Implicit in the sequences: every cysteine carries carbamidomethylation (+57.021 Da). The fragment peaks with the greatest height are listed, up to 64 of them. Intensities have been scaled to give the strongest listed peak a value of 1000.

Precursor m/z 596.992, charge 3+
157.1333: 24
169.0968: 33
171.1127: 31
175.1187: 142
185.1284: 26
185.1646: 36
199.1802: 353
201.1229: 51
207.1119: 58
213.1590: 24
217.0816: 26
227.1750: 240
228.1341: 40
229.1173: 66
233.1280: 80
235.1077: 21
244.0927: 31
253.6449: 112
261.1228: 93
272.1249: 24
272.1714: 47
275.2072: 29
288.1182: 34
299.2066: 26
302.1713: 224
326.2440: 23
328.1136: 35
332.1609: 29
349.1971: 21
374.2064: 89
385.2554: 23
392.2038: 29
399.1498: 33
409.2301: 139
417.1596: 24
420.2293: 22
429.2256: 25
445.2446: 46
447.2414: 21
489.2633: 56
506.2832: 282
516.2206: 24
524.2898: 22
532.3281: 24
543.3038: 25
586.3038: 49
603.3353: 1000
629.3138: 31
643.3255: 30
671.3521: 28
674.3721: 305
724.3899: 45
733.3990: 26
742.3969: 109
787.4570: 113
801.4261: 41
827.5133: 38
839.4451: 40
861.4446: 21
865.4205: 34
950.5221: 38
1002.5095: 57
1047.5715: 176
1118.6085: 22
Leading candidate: LLVETDAPYLAPPPHR
Reliability: 0.50
Also possible: ILVETDAPYLAPPPHR 0.50
The sequence fits with Ile and with Leu.
Precursor neutral mass: 1787.954 Da
Fragment ions for the first candidate:
m/z 175.1187: y1
m/z 409.2301: y3
m/z 506.2832: y4
m/z 253.6449: y4(2+)
m/z 603.3353: y5
m/z 302.1713: y5(2+)
m/z 674.3721: y6
m/z 787.4570: y7
m/z 950.5221: y8
m/z 1047.5715: y9
m/z 524.2898: y9(2+)
m/z 1118.6085: y10
m/z 227.1750: b2
m/z 326.2440: b3
m/z 742.3969: b7
m/z 839.4451: b8
m/z 1002.5095: b9
m/z 392.2038: y3-17
m/z 586.3038: y5-17
m/z 724.3899: b7-18
m/z 199.1802: a2
m/z 157.1333: int. LA-28
m/z 169.0968: int. AP
m/z 185.1284: int. LA
m/z 185.1646: int. LV-28
m/z 201.1229: int. VE-28
m/z 213.1590: int. LV
m/z 217.0816: int. TD
m/z 229.1173: int. VE
m/z 233.1280: int. PY-28
m/z 261.1228: int. PY
m/z 288.1182: int. TDA
m/z 332.1609: int. APY
m/z 374.2064: int. PYL
m/z 417.1596: int. ETDA
m/z 429.2256: int. PPPH
m/z 445.2446: int. APYL

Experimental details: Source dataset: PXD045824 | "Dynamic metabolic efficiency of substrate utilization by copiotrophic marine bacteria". The study's record names Alteromonas macleodii and Ruegeria pomeroyi DSS-3. The sample: strain: DSS-3; material: cells; medium: acetate. Protease for the digest: trypsin. Instrument used: Orbitrap Fusion.